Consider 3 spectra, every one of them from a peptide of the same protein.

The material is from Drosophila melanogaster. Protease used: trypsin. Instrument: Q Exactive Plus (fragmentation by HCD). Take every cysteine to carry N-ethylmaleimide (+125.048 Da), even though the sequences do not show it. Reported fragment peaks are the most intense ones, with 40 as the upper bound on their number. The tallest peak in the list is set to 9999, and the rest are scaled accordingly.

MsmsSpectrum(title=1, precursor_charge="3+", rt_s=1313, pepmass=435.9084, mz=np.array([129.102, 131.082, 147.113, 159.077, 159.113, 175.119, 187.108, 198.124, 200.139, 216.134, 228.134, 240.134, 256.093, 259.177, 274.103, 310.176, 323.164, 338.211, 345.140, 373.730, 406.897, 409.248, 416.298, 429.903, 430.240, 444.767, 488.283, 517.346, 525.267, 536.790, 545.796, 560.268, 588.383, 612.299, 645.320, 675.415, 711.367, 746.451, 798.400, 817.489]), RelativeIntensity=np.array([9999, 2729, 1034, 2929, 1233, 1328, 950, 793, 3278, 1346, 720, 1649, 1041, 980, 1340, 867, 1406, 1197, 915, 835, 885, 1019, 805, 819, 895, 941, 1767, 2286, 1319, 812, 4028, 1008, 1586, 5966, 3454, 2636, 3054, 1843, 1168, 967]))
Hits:
* SKDSAAASATLKR (firm, 99%)
Identified fragments: [(131.082, "internal SA-CO"), (159.077, "internal SA"), (175.119, "y1+"), (198.124, "b2-H2O+"), (200.139, "y3-NH3++"), (216.134, "b2+"), (256.093, "internal DSA-H2O"), (259.177, "y4++"), (274.103, "internal DSA"), (338.211, "y6++"), (345.140, "internal DSAA"), (373.730, "y7++"), (406.897, "y12+++"), (409.248, "y8++"), (416.298, "y3+"), (429.903, "prec-H2O+++"), (430.240, "prec-H2O+++ M+1"), (444.767, "y9++"), (488.283, "y10++"), (517.346, "y4+"), (536.790, "y11-H2O++"), (545.796, "y11++"), (560.268, "b6+"), (588.383, "y5+"), (675.415, "y6+"), (746.451, "y7+"), (817.489, "y8+")]

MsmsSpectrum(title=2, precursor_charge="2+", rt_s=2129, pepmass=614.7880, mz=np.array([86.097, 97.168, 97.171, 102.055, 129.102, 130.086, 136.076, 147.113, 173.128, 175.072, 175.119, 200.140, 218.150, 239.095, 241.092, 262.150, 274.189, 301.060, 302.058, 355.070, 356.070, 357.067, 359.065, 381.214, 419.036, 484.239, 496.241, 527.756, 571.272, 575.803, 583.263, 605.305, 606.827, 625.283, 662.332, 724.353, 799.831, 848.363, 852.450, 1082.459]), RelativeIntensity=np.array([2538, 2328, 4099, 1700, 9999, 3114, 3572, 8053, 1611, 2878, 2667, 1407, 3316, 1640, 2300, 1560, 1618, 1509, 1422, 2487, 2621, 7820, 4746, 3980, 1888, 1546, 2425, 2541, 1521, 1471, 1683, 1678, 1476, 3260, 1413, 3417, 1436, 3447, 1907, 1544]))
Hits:
* SSSDKVEDYAK (firm, 99%)
Identified fragments: [(102.055, "E immonium"), (129.102, "y1-H2O+"), (130.086, "y1-NH3+"), (136.076, "Y immonium"), (147.113, "y1+"), (175.072, "b2+"), (200.140, "y2-H2O+"), (218.150, "y2+"), (381.214, "y3+"), (484.239, "y8++"), (496.241, "y4+"), (527.756, "y9++"), (571.272, "y10++"), (625.283, "y5+"), (724.353, "y6+"), (848.363, "b8+"), (852.450, "y7+"), (1082.459, "b10+")]

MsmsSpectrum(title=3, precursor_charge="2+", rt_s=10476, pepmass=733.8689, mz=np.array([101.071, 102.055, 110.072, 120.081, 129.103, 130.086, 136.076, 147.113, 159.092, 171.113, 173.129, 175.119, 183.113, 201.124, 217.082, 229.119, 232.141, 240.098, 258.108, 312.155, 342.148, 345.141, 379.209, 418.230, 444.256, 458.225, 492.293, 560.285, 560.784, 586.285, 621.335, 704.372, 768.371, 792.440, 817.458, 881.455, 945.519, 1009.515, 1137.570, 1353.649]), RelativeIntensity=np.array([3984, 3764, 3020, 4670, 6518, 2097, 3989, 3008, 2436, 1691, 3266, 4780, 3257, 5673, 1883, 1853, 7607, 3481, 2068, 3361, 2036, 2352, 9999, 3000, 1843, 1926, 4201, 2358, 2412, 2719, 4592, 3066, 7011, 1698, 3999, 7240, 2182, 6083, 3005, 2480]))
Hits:
* ISEQQLM(ox)EIFGR (firm, 99%)
Identified fragments: [(101.071, "Q immonium"), (102.055, "E immonium"), (120.081, "F immonium"), (173.129, "a2+"), (175.119, "y1+"), (183.113, "b2-H2O+"), (201.124, "b2+"), (217.082, "internal SE"), (232.141, "y2+"), (240.098, "internal EQ-H2O"), (258.108, "internal EQ"), (312.155, "b3-H2O+"), (345.141, "internal SEQ"), (379.209, "y3+"), (458.225, "b4+"), (492.293, "y4+"), (560.285, "y9-H2O++"), (560.784, "y9-H2O++ M+1"), (586.285, "b5+"), (621.335, "y5+"), (704.372, "y6-CH4SO+"), (768.371, "y6+"), (817.458, "y7-CH4SO+"), (881.455, "y7+"), (945.519, "y8-CH4SO+"), (1009.515, "y8+"), (1137.570, "y9+"), (1353.649, "y11+")]

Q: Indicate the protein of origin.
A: LD23810p (CG9346, Q7K0X5).

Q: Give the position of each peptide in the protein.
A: SKDSAAASATLKR (9-21), SSSDKVEDYAK (111-121), ISEQQLMEIFGR (227-238).

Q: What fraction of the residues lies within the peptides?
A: 4%, that is 36 of 958 residues.